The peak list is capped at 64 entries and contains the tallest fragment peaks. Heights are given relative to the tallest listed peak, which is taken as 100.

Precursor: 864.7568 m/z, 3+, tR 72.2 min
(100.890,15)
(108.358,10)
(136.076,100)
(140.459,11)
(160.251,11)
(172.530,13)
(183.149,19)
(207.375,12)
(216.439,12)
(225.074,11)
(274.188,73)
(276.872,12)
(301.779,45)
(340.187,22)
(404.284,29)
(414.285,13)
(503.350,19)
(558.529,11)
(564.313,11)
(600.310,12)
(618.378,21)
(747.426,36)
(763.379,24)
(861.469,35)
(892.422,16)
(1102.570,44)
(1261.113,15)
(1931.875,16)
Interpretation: (+304.21)-VVN(+0.98)EGGYTDYSPIEYNPDVR, secure, 99%
Modified residues: a TMTpro tag on the N-terminus and deamidation on N3; Elemental formula: C109[13C]7H171N25[15N]2O40; Monoisotopic mass: 2591.2352 Da; Matched intensity: 64%; Cleavages seen: 10 of 19; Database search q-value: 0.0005
Peaks accounted for:
(100.890,15) n/a
(108.358,10) n/a
(136.076,100) Imm-Y
(140.459,11) n/a
(160.251,11) n/a
(172.530,13) n/a
(183.149,19) n/a
(207.375,12) n/a
(216.439,12) n/a
(225.074,11) n/a
(274.188,73) y2
(276.872,12) n/a
(301.779,45) n/a
(340.187,22) internal PIE
(404.284,29) b1
(414.285,13) n/a
(503.350,19) b2
(558.529,11) n/a
(564.313,11) n/a
(600.310,12) y5
(618.378,21) b3
(747.426,36) b4
(763.379,24) y6
(861.469,35) b6
(892.422,16) y7
(1102.570,44) y9
(1261.113,15) n/a
(1931.875,16) n/a

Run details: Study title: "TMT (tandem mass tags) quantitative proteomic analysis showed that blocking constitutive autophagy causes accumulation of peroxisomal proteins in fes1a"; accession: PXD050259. The sample under study is from Arabidopsis thaliana. Conditions of this sample: material: seedlings; medium: MS solid medium. The protease used was trypsin. Fragmentation by HCD; spectra measured on Q Exactive HF.